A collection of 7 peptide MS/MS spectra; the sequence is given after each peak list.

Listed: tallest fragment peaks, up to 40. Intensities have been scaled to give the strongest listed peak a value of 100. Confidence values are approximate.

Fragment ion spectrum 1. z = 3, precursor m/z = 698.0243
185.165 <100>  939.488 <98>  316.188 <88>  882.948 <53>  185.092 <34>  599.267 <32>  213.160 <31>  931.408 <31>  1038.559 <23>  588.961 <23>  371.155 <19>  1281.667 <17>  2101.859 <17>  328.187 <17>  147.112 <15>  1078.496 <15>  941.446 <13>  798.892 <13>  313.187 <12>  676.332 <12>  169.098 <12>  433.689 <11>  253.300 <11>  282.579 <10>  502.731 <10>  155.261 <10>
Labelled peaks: {"147.112": "y1", "939.488": "y9", "1038.559": "y10", "1281.667": "y12", "798.892": "y15^2", "882.948": "y17^2", "588.961": "y17^3", "213.160": "b2", "328.187": "b3", "185.165": "a2", "169.098": "PA internal", "371.155": "DPAS internal", "599.267": "PASDLD internal"}
Leading candidate: VIDPASDLDQVGDLHIEAGK
Confidence: 90%
Modified residues: none | Intensity explained: 62% | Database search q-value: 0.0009 | Taxon: Pseudomonas aeruginosa | Residues the ladder does not order: V1-I2, P4-A5, S6-L8, D9-Q10, G12-G19

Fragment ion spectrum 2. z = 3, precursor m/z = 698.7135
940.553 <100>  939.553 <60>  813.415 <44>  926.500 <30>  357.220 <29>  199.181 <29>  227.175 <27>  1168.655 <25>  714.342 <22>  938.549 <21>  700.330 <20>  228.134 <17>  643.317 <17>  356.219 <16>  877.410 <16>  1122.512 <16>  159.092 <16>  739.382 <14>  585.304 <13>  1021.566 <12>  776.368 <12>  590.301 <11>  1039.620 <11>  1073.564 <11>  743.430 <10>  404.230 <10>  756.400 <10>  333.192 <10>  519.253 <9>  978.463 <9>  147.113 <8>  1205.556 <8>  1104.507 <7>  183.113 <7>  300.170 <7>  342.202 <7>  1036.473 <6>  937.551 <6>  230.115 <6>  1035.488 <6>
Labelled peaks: {"147.113": "y1", "585.304": "y5", "714.342": "y6", "813.415": "y7", "926.500": "y8", "1073.564": "y9", "227.175": "b2", "1021.566": "b10", "333.192": "y3-H2O", "199.181": "a2", "230.115": "GTA internal", "342.202": "LVE internal"}
Leading candidate: LLNKPEPGTAFLVESFGFK
Confidence: 90%
Modified residues: none | Intensity explained: 30% | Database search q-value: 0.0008 | Taxon: Pseudomonas aeruginosa | Residues the ladder does not order: N3-A10, S15-F18

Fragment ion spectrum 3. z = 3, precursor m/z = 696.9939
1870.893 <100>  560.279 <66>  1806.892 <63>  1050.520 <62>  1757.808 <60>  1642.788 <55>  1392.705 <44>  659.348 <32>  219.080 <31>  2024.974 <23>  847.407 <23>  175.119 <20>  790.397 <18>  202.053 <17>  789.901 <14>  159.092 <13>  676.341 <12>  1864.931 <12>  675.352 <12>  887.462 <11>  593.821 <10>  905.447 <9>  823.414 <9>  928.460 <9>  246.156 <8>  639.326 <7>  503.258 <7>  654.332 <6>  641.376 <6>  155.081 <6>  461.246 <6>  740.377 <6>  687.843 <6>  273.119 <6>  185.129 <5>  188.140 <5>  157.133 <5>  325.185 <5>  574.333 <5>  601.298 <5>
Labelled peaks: {"175.119": "y1", "639.326": "y5", "740.377": "y6", "928.460": "y8", "1642.788": "y15", "1757.808": "y16", "1870.893": "y17", "219.080": "b2", "823.414": "y7-H2O", "1806.892": "y17-CH4SO", "155.081": "b2-CH4SO"}
Leading candidate: AM[Oxidation]LDGSGDREISTTM[Oxidation]AFVR
Confidence: 90%
Modified residues: oxidation on M2 and oxidation on M15 | Intensity explained: 45% | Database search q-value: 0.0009 | Taxon: Pseudomonas aeruginosa | Residues the ladder does not order: A1-M2, G5-I11, S12-T13, M15-V18

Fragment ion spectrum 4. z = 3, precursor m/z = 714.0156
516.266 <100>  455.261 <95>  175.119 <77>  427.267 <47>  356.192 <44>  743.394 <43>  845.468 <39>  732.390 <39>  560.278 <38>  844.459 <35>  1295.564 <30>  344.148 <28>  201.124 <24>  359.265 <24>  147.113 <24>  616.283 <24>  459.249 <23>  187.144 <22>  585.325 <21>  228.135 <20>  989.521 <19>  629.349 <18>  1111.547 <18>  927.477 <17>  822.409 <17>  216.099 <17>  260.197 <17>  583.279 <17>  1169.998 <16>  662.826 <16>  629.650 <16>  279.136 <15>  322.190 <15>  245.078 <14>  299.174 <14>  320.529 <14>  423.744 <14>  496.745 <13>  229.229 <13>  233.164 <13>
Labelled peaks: {"175.119": "y1", "322.190": "y2", "459.249": "y3", "516.266": "y4", "629.349": "y5", "743.394": "y6", "844.459": "y7", "1295.564": "y11", "585.325": "b5", "732.390": "b6", "845.468": "b7", "989.521": "b9", "927.477": "y8-CH4SO", "216.099": "TN internal", "228.135": "NI internal", "245.078": "DE internal", "344.148": "DEV internal"}
Leading candidate: KIDEVFIGSC[Carbamidomethyl]M[Oxidation]TNIGHFR
Confidence: 99%
Modified residues: carbamidomethylation on C10 and oxidation on M11 | Intensity explained: 50% | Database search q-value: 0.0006 | Taxon: Pseudomonas aeruginosa | Residues the ladder does not order: K1-V5, G8-S9, C10-M11

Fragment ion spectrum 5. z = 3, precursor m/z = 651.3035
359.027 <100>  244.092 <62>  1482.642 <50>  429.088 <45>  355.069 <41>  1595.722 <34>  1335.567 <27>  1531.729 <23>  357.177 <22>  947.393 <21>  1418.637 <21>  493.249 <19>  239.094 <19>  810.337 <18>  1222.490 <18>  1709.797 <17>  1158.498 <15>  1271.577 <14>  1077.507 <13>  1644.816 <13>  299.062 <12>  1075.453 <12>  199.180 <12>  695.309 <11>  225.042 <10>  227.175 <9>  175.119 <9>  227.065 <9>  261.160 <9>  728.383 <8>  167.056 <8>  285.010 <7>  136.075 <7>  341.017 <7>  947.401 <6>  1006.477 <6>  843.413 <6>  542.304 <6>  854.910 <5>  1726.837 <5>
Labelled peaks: {"175.119": "y1", "493.249": "y4", "695.309": "y6", "810.337": "y7", "947.393": "y8", "1075.453": "y9", "1222.490": "y10", "1335.567": "y11", "1482.642": "y12", "1595.722": "y13", "854.910": "y14^2", "244.092": "b2", "357.177": "b3", "1158.498": "y10-CH4SO", "1271.577": "y11-CH4SO", "1418.637": "y12-CH4SO", "1531.729": "y13-CH4SO", "1644.816": "y14-CH4SO", "227.065": "b2-NH3", "199.180": "LL-CO internal", "227.175": "LL internal", "261.160": "LF internal"}
Leading candidate: DQLLFLM[Oxidation]QHDSDGFNR
Confidence: 99%
Modified residues: oxidation on M7 | Intensity explained: 57% | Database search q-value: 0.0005 | Residues the ladder does not order: D1-Q2, S11-D12, G13-N15

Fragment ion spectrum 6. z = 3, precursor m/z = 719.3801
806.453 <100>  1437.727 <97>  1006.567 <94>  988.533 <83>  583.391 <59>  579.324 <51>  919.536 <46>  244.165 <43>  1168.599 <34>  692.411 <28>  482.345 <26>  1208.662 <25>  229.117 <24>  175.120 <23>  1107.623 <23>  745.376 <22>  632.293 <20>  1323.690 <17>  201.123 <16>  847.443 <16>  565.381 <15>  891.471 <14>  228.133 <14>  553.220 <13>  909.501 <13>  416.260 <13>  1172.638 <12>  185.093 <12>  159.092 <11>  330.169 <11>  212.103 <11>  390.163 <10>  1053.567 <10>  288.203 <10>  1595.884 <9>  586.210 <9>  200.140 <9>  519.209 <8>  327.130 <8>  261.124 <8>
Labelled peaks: {"244.165": "y2", "988.533": "y8", "482.345": "b4", "583.391": "b5", "1053.567": "b10", "1168.599": "b11", "565.381": "b5-H2O", "327.130": "PND internal", "390.163": "PYE internal", "519.209": "PYEE internal", "586.210": "PNDGSD internal", "632.293": "PYEEL internal", "745.376": "PYEELI internal"}
Leading candidate: RLVITPNDGSDPYEELIPK
Confidence: 90%
Modified residues: none | Intensity explained: 33% | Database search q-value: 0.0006 | Taxon: Pseudomonas aeruginosa | Residues the ladder does not order: R1-I4, P6-S10, P12-I17, P18-K19

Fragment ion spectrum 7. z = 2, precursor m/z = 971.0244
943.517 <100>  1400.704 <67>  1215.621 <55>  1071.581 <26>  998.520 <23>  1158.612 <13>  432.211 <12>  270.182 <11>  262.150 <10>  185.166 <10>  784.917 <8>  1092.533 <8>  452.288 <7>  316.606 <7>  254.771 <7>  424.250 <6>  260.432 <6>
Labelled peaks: {"262.150": "y2", "943.517": "y9", "1071.581": "y11", "1158.612": "y12", "1215.621": "y13", "1400.704": "y15", "270.182": "b3", "998.520": "b12", "185.166": "a2"}
Leading candidate: VLGASLGQGSGAPGTILEASR
Confidence: 90%
Modified residues: none | Intensity explained: 84% | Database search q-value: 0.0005 | Taxon: Pseudomonas aeruginosa | Residues the ladder does not order: V1-G3, A4-L6, G7-Q8, G11-A12, P13-A19, S20-R21

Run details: This one is from Pseudomonas aeruginosa BWHPSA046. The protease here was trypsin. Data acquired on Q Exactive Plus. Charge deconvolution was applied to those fragments whose charge was readable.